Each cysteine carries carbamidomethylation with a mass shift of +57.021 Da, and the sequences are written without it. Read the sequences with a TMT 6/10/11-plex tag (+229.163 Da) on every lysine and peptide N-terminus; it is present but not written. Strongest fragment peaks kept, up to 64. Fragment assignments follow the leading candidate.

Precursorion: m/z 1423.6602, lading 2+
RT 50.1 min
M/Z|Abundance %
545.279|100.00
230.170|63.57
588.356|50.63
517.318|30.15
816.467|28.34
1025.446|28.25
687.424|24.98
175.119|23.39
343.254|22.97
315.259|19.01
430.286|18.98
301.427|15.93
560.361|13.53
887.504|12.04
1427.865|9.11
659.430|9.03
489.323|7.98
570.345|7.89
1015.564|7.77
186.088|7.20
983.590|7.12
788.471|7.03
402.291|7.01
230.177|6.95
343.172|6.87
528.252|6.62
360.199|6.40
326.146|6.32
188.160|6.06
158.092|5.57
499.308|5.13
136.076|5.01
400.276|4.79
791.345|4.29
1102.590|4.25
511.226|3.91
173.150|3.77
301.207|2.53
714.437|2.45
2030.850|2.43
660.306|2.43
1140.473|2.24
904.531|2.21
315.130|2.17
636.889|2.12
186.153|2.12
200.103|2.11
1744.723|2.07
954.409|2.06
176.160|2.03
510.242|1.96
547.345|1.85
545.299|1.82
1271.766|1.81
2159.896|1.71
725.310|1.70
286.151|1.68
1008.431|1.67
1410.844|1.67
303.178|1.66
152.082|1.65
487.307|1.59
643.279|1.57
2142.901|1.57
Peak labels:
136.076,imm(Y)
158.092,y1-NH3
175.119,y1
186.088,int. GQ
200.103,int. AQ
230.170,whole tag
286.151,y2-NH3
303.178,y2
315.130,int. AQD
315.259,a1
343.172,y3-NH3
343.254,b1
360.199,y3
402.291,a2
430.286,b2
489.323,a3
499.308,b3-H2O
517.318,b3
528.252,y5-NH3
545.279,y5
560.361,a4
570.345,b4-H2O
588.356,b4
643.279,y6-NH3
659.430,a5
660.306,y6
687.424,b5
788.471,a6
791.345,y7
816.467,b6
887.504,b7
954.409,y8
1015.564,b8
1025.446,y9
1102.590,b9
1140.473,y10
Suggested sequence: LSSAVEAQSSTESAQDAYMDGQGQR at M+1, 60% or LSSAVEAQSSTESAQ[Deamidated]DAYMDGQGQR, 25%

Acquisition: The sample was obtained from Mus musculus. Sample details: run type: fraction series; material: hippocampus; time: 12 months of age; extract: RIPA-insoluble fraction (8 M urea, 2% SDS); tmt mix: wild type and N40K transgenic; fraction: 29. Digestion of the proteins employed trypsin. Instrument used: Q Exactive HF. Fragmentation used: HCD.